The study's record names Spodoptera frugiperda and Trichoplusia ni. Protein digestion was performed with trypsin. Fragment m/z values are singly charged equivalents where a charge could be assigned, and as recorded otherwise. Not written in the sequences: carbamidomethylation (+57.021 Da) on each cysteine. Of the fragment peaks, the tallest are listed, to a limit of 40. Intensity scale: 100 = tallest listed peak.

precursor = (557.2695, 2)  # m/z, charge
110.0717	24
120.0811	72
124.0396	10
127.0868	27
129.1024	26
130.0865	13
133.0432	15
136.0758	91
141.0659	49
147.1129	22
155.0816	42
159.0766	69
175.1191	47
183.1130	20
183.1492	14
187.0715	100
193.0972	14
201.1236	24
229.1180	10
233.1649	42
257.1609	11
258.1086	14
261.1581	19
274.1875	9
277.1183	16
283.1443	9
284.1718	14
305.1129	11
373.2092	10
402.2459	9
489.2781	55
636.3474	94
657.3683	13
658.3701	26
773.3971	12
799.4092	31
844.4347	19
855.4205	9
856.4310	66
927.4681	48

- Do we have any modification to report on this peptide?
  None.

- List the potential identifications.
  GEAGYFSQVR
Conf.: secure

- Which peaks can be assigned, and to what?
  m/z 175.1191: y1
m/z 274.1875: y2
m/z 402.2459: y3
m/z 489.2781: y4
m/z 636.3474: y5
m/z 799.4092: y6
m/z 856.4310: y7
m/z 927.4681: y8
m/z 187.0715: b2
m/z 258.1086: b3
m/z 257.1609: y2-NH3
m/z 159.0766: a2
m/z 120.0811: immonium F
m/z 136.0758: immonium Y

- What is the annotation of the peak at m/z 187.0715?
  The signal at m/z 187.0715 corresponds to b2, namely the first 2 residues (GE), charge 1+.

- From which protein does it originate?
  THO complex subunit 2 (LOC118263305, A0A9R0CW04, Spodoptera frugiperda), residues 695 to 704; number of other genes with the same peptide: 2.